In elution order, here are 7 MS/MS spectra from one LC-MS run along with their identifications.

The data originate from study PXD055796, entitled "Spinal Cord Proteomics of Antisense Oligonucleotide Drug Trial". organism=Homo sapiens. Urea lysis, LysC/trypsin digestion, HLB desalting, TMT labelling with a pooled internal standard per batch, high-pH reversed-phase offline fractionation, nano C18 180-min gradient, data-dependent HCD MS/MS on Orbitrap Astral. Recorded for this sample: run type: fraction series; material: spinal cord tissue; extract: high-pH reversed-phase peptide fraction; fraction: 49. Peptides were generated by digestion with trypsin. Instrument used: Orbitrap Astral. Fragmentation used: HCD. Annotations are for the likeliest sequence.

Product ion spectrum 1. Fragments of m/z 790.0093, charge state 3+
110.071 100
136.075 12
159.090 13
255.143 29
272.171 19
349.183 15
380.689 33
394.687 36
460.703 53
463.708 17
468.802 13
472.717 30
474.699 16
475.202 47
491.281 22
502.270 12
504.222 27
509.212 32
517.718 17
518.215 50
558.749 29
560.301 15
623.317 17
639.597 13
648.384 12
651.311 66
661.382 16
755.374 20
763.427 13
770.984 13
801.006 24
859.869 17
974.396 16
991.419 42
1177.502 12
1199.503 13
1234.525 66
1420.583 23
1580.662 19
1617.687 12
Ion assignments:
110.071  immonium H
159.090  immonium W
255.143  y2-NH3
272.171  y2
394.687  b4(2+)
474.699  b5(2+)
491.281  b2
502.270  y4
509.212  b6-H2O(2+)
518.215  b6(2+)
558.749  b7-H2O(2+)
623.317  a3
651.311  b3
974.396  y9-NH3
991.419  y9
1177.502  y10
1234.525  y11
1580.662  y14
Rank 1: (+304.21)-GEC(+57.02)HC(+57.02)SVGWGGTNC(+57.02)ETPR
Assignment confidence: 99%
Molecular formula: C89[13C]7H147N29[15N]2O33S3
Calculated monoisotopic mass: 2367.0115 Da
Mass error: -2.3 ppm
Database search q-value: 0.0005
Observed mass: 2367.006 Da
Residues whose order the peaks leave open: G1-E2, G10-C14, E15-T16, P17-R18

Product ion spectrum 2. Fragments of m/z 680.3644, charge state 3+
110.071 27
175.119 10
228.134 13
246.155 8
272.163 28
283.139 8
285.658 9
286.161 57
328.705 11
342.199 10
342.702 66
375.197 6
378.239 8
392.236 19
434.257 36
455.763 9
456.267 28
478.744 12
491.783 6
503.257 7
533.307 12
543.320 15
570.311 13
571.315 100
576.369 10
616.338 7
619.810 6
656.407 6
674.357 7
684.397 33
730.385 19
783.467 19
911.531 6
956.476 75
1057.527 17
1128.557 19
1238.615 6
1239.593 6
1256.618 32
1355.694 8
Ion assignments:
110.071  immonium H
175.119  y1
228.134  VQ internal
246.155  y2
286.161  b2(2+)
342.702  b3(2+)
375.197  y3
392.236  b4(2+)
434.257  b1
456.267  b5(2+)
478.744  y8(2+)
491.783  b6(2+)
503.257  y4
533.307  b7-H2O(2+)
543.320  a2
571.315  b2
616.338  y5
619.810  y11-H2O(2+)
656.407  a3
674.357  parent-H2O(3+)
684.397  b3
730.385  y6
783.467  b4
911.531  b5
956.476  y8
1057.527  y9
1128.557  y10
1238.615  y11-H2O
1239.593  y11-NH3
1256.618  y11
1355.694  y12
Rank 1: (+304.21)-EHLVQATPENLQEAR
Assignment confidence: 99%
Molecular formula: C81[13C]7H144N24[15N]2O29
Calculated monoisotopic mass: 2038.0768 Da
Mass error: -2.7 ppm
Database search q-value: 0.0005
Observed mass: 2038.071 Da
Residues whose order the peaks leave open: P8-E9

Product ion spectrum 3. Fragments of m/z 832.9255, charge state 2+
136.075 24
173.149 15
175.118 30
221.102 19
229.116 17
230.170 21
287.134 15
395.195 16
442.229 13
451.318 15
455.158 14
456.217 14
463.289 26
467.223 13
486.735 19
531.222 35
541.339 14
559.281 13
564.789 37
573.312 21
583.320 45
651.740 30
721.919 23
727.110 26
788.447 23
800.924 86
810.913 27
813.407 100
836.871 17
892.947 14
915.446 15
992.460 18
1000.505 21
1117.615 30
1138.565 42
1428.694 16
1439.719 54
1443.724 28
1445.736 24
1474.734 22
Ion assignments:
175.118  y1
287.134  y2-NH3
463.289  b2
531.222  y4-NH3
583.320  y5-CH4SO
788.447  b5
800.924  parent-CH4SO(2+)
813.407  y7-CH4SO
1117.615  b8
Rank 1: (+304.21)-GTPLDTEVPM(+15.99)ER
Assignment confidence: 90%
Molecular formula: C64[13C]7H118N16[15N]2O25S
Calculated monoisotopic mass: 1663.8412 Da
Mass error: -2.8 ppm
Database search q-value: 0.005
Observed mass: 1663.836 Da
Residues whose order the peaks leave open: G1-T2, P3-D5, T6-V8, P9-E11

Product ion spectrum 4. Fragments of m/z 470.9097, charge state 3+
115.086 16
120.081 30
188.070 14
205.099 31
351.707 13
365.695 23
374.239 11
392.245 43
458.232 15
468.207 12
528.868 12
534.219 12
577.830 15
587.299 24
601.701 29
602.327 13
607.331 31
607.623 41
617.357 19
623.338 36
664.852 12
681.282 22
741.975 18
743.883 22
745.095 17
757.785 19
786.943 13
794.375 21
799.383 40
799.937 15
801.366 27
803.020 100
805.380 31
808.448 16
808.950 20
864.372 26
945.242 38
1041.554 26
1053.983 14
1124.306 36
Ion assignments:
120.081  immonium F
392.245  b1
534.219  y4
617.357  b3
681.282  y5
794.375  y6
Rank 1: (+304.21)-SPQIFDDER
Assignment confidence: 98%
Molecular formula: C55[13C]7H96N14[15N]2O21
Calculated monoisotopic mass: 1409.7111 Da
Mass error: -2.7 ppm
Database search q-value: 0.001
Observed mass: 1409.707 Da
Residues whose order the peaks leave open: P2-Q3, D6-R9

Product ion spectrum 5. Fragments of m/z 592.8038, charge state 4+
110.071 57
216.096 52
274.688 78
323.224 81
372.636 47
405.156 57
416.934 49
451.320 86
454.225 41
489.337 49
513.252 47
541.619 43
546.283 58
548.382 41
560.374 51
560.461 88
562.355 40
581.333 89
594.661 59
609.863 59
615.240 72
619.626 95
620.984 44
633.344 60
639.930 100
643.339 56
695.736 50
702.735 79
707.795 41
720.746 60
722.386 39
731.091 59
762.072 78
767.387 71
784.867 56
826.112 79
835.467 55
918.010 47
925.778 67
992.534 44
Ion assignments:
274.688  y2(2+)
451.320  y1
489.337  b2
548.382  y2
560.374  b3
992.534  b7
Rank 1: (+304.21)-IAAESSENVDC(+57.02)PENPK(+304.21)
Assignment confidence: 90%
Molecular formula: C87[13C]14H164N22[15N]4O36S
Calculated monoisotopic mass: 2367.1873 Da
Mass error: -0.5 ppm
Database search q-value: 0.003
Observed mass: 2367.186 Da
Residues whose order the peaks leave open: I1-A2, E4-E7, N8-N14

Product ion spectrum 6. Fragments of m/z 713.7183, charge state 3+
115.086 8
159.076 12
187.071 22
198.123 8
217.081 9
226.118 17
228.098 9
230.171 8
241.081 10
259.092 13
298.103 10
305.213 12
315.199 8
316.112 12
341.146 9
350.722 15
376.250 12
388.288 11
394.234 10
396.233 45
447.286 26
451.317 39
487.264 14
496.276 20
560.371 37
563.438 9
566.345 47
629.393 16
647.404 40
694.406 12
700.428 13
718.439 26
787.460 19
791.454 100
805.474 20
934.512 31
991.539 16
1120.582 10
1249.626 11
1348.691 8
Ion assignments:
159.076  SA internal
187.071  EG internal
198.123  PQ-CO internal
217.081  SE internal
226.118  PQ internal
241.081  EE-H2O internal
259.092  EE internal
298.103  EGE-H2O internal
305.213  tag ion
316.112  EGE internal
341.146  PQD internal
376.250  b1
396.233  y4(2+)
447.286  b2
451.317  y1
560.371  b3
566.345  y2
629.393  b4-H2O
647.404  b4
694.406  y3
700.428  b5-H2O
718.439  b5
787.460  b6-H2O
791.454  y4
805.474  b6
934.512  b7
991.539  b8
1120.582  b9
1249.626  b10
1348.691  b11
Rank 1: (+304.21)-AALSASEGEEVPQDK(+304.21)
Assignment confidence: 99%
Molecular formula: C79[13C]14H153N19[15N]4O33
Calculated monoisotopic mass: 2138.1352 Da
Mass error: -1.0 ppm
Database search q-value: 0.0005
Observed mass: 2138.133 Da
Residues whose order the peaks leave open: none

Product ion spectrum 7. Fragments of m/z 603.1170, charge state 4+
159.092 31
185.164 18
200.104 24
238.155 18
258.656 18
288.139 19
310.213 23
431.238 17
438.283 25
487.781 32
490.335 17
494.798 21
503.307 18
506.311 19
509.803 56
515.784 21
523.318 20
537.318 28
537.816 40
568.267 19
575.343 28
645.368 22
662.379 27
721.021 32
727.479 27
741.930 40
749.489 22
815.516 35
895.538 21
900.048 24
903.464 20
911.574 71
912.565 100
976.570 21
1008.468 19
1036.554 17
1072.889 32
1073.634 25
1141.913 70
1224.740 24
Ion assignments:
575.343  b3
662.379  b4
727.479  y6
911.574  y8
1073.634  b8
Rank 1: (+304.21)-AQASAQLVIQALPSVLINIR
Assignment confidence: 90%
Molecular formula: C102[13C]7H190N28[15N]2O30
Calculated monoisotopic mass: 2408.4440 Da
Mass error: -2.1 ppm
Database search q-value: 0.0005
Observed mass: 2408.439 Da
Residues whose order the peaks leave open: A1-A3, A5-V8, I9-L12, P13-S14, V15-R20